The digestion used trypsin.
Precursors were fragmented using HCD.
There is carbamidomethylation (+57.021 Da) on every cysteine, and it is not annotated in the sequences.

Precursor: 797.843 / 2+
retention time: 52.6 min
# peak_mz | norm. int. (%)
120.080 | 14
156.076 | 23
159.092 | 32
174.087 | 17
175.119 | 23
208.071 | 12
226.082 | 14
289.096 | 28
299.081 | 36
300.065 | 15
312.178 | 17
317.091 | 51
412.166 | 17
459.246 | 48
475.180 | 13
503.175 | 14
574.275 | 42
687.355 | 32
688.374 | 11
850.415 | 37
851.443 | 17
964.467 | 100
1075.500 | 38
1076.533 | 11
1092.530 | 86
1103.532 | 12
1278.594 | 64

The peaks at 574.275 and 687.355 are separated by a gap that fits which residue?
Observed difference: 113.080. Matching residue: leucine or isoleucine (L/I). Residue mass: 113.084.

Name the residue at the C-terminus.
That is arginine (R).

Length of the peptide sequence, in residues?
It contains 11 residues.

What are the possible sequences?
[Acetyl]-NCWQNYLDFHR
Assignment confidence: 99%

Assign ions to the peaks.
120.080	immonium F
159.092	immonium W
175.119	y1
289.096	a2
299.081	b2-H2O
300.065	b2-NH3
312.178	y2
317.091	b2
459.246	y3
475.180	a3
503.175	b3
574.275	y4
687.355	y5
850.415	y6
964.467	y7
1075.500	y8-NH3
1092.530	y8
1278.594	y9

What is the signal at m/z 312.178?
m/z 312.178 corresponds to y2, i.e. the last 2 residues (HR), charge 1+.